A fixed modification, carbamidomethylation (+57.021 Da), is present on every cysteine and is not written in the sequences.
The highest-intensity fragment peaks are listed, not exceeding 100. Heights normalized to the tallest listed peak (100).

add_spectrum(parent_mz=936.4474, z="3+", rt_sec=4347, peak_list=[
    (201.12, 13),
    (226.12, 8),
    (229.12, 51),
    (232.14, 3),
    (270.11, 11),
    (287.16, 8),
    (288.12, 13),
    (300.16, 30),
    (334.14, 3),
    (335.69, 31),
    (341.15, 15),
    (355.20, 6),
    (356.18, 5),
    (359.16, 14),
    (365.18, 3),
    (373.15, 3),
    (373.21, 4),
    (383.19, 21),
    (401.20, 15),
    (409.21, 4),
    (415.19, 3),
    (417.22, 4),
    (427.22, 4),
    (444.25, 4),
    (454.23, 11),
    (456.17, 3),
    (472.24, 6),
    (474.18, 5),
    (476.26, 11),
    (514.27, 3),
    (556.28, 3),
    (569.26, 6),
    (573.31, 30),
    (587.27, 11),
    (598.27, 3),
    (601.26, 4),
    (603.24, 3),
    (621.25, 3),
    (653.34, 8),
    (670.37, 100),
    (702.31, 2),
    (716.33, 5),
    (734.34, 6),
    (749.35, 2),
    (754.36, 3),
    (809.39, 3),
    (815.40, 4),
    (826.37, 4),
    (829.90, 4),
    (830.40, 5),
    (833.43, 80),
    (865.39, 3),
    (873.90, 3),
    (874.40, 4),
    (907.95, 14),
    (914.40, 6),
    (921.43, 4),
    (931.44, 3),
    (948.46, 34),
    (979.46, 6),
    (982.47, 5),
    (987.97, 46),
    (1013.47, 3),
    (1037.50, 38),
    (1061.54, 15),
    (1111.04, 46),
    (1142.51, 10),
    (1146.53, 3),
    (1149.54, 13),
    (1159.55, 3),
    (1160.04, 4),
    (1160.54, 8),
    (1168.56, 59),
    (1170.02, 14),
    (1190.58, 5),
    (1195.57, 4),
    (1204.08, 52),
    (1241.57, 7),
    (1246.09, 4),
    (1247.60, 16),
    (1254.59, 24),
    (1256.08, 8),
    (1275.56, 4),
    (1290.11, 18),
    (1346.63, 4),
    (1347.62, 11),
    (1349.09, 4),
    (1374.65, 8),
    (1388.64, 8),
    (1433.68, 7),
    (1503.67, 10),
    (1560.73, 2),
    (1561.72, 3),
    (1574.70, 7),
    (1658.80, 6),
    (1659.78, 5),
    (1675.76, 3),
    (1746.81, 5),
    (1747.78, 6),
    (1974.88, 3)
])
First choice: LDATADFVCRPQWGEIDYPPPFGR
Reliability: 99%
Alternative assignments: none
Modifications: only the fixed ones; Elemental formula: C128H183N33O37S; Theoretical neutral mass: 2806.3173 Da; Bonds covered: 20 of 23; Species: Psylliodes chrysocephalus
Assignments: 232.14 y2; 476.26 y4; 573.31 y5; 287.16 y5^2; 670.37 y6; 335.69 y6^2; 833.43 y7; 417.22 y7^2; 948.46 y8; 1061.54 y9; 1190.58 y10; 1247.60 y11; 1433.68 y12; 1561.72 y13; 1658.80 y14; 829.90 y14^2; 907.95 y15^2; 1037.50 y17^2; 1111.04 y18^2; 1168.56 y19^2; 1204.08 y20^2; 1254.59 y21^2; 1290.11 y22^2; 1347.62 y23^2; 229.12 b2; 300.16 b3; 401.20 b4; 472.24 b5; 587.27 b6; 734.34 b7; 1149.54 b10; 1374.65 b12; 1560.73 b13; 809.39 b14^2; 1746.81 b15; 873.90 b15^2; 1974.88 b17; 987.97 b17^2; 556.28 y5-NH3; 653.34 y6-NH3; 931.44 y8-NH3; 1159.55 y19-H2O^2; 1160.04 y19-NH3^2; 1195.57 y20-NH3^2; 1246.09 y21-NH3^2; 383.19 b4-H2O; 454.23 b5-H2O; 569.26 b6-H2O; 716.33 b7-H2O; 815.40 b8-H2O; 865.39 b15-NH3^2; 921.43 b16-H2O^2; 979.46 b17-NH3^2; 201.12 a2; 373.21 a4; 444.25 a5; 226.12 internal PQ; 270.11 internal DAT-H2O; 288.12 internal DAT; 334.14 internal ADF; 359.16 internal DATA; 373.15 internal WGE; 415.19 internal GEID; 598.27 internal PQWGE; 830.40 y14^2 13C; 874.40 b15^2 13C; 1160.54 y19-NH3^2 13C

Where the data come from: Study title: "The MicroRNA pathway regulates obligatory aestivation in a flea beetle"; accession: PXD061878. The biological material was derived from Psylliodes chrysocephalus. Digestion protease: trypsin. Measured on Q Exactive (HCD).